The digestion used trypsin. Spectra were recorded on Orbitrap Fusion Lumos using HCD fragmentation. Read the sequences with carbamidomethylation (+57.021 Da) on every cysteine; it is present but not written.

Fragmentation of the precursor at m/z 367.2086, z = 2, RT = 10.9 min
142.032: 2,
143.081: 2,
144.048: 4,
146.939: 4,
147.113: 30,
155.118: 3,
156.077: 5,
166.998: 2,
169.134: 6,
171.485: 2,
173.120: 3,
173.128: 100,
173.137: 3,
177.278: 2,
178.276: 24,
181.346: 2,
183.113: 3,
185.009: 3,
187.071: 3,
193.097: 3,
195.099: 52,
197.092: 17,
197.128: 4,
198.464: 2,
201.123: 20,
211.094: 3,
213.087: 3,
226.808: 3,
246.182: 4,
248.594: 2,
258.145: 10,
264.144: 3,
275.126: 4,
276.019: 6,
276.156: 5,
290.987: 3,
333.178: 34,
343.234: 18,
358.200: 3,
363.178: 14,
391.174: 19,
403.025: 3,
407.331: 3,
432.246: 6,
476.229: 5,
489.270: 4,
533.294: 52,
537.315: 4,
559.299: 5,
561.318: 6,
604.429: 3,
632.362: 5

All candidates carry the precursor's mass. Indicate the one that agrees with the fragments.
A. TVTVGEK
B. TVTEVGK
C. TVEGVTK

A
Ion types: b and y; matched: 7 for A, 5 for B and 4 for C.

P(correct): 99%
Annotated peaks:
- y1, 147.11
- y2, 276.16
- y3, 333.18
- y4, 432.25
- y5, 533.29
- y6, 632.36
- b2, 201.12
- y2-H2O, 258.15
- b2-H2O, 183.11
- a2, 173.13
- parent-H2O(2+), 358.20
- int GE, 187.07